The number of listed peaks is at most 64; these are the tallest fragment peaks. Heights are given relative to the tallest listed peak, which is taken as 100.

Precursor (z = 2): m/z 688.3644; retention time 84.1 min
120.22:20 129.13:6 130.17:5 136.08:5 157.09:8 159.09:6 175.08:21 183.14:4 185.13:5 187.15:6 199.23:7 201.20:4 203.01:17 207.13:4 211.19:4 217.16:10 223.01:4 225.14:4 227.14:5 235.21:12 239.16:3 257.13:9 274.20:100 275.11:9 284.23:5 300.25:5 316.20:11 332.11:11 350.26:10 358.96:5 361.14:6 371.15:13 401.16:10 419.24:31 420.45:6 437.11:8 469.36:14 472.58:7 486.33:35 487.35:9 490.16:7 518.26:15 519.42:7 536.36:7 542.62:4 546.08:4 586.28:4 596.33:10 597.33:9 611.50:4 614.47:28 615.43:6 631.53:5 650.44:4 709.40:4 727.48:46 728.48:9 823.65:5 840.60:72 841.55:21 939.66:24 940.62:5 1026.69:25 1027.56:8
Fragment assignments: 274.20 (y2 +VR) | 486.33 (y4 +PD) | 614.47 (y5 +Q) | 727.48 (y6 +L) | 840.60 (y7 +L) | 939.66 (y8 +V) | 1026.69 (y9 +S) | 203.01 (b2 +SD) | 350.26 (b3 +F) | 437.11 (b4 +S) | 536.36 (b5 +V) | 157.09 (y1-H2O) | 469.36 (y4-NH3) | 596.33 (y5-H2O) | 709.40 (y6-H2O) | 185.13 (b2-H2O) | 332.11 (b3-H2O) | 419.24 (b4-H2O) | 518.26 (b5-H2O) | 631.53 (b6-H2O) | 175.08 (a2 or y1) | 120.22 (Imm-F) | 487.35 (y4 isotope) | 519.42 (b5-H2O isotope) | 615.43 (y5 isotope) | 728.48 (y6 isotope) | 841.55 (y7 isotope) | 940.62 (y8 isotope) | 1027.56 (y9 isotope)
Call: SDFSVLLQPDVR
Probability correct: 99%
Modified residues: none
Molecular formula: C61H98N16O20
Precursor mass error: -0.1 ppm
Backbone bonds with an ion: 8 of 11
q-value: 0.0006
From protein: chitinase (FOXG_15373, A0A0J9W355)
Position in protein: 559-570
Organism: Fusarium oxysporum
Neutral mass: 1374.714 Da

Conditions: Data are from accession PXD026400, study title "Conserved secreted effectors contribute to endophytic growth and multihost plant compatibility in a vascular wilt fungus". The material is from Fusarium oxysporum f. sp. lycopersici 4287. Proteolysis: trypsin. Instrument = LTQ Orbitrap Elite. Fragment tolerance: 0.5 m/z.